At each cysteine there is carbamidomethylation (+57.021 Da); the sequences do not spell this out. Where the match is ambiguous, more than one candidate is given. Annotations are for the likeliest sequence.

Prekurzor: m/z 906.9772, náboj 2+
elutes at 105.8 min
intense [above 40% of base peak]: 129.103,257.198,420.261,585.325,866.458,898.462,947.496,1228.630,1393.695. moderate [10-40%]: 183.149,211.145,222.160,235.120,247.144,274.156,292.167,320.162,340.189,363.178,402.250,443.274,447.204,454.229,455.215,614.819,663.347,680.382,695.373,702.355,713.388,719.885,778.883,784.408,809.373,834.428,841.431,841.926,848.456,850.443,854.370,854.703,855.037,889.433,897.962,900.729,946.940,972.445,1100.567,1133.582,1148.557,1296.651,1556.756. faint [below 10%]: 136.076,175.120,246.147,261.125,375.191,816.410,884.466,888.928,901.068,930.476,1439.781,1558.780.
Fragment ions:
  136.076 imm Y
  183.149 internal PI-CO
  211.145 internal PI
  235.120 internal PH
  246.147 y2
  257.198 b2
  261.125 internal YP
  292.167 internal KY
  340.189 internal PIE
  363.178 internal PHQ
  375.191 y3
  402.250 b3-H2O
  420.261 b3
  447.204 internal PYW
  454.229 internal PIEN
  585.325 y5
  614.819 b9++
  663.347 b10++
  680.382 b5
  695.373 y6-H2O
  702.355 internal PHQPIE
  713.388 y6
  719.885 b11++
  778.883 y12++
  784.408 b12++
  809.373 internal PYWPHQ
  841.431 b13++
  841.926 b13++ iso1
  850.443 y7
  866.458 b6
  898.462 precursor-NH3++
  930.476 y8-NH3
  947.496 y8
  1100.567 b8
  1133.582 y9
  1228.630 b9
  1296.651 y10
  1393.695 y11
  1556.756 y12
Ranked matches: {"KKYPYWPHQPIENL": 0.99}
Calculated monoisotopic mass: 1811.9359 Da
Mass error: +2.2 ppm
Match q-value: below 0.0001
Order not fixed by the main ion series: none

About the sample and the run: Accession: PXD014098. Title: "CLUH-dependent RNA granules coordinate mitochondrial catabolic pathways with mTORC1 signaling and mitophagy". In terms of species, the sample is from Mus musculus. Experimental condition: material: primary hepatocytes; genotype: liver-specific Cluh knockout. The enzyme used for digestion was trypsin. Run on Q Exactive, fragmented with HCD.